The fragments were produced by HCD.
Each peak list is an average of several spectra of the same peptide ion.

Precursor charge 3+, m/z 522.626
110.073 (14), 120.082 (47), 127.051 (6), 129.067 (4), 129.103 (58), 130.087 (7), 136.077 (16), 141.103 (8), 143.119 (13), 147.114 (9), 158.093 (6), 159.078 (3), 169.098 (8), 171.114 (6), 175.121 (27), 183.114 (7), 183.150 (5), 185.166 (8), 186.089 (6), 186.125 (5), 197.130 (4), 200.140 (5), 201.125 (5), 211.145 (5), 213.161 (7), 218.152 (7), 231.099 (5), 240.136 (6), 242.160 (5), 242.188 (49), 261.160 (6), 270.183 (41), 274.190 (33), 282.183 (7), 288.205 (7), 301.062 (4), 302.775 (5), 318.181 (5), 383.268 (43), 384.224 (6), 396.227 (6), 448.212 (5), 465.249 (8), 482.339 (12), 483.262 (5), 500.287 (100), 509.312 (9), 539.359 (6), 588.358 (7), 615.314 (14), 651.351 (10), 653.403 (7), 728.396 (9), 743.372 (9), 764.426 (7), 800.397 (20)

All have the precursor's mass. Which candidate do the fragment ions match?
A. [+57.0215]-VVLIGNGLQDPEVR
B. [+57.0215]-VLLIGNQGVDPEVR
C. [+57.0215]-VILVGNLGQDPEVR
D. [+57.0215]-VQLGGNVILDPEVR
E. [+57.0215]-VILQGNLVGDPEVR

Answer: C
b and y ions matched in the spectrum: 8 for A, 6 for B, 11 for C, 5 for D and 6 for E.

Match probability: 99%
Fragment matches: {"175.121": "y1", "274.190": "y2", "500.287": "y4", "615.314": "y5", "743.372": "y6", "800.397": "y7", "270.183": "b2", "383.268": "b3", "482.339": "b4", "539.359": "b5", "653.403": "b6", "158.093": "y1-NH3", "483.262": "y4-NH3", "129.103": "a1", "242.188": "a2", "143.119": "LG-CO internal", "171.114": "LG internal", "185.166": "LV-CO internal", "186.089": "GQ internal", "213.161": "LV internal", "384.224": "LVGN internal"}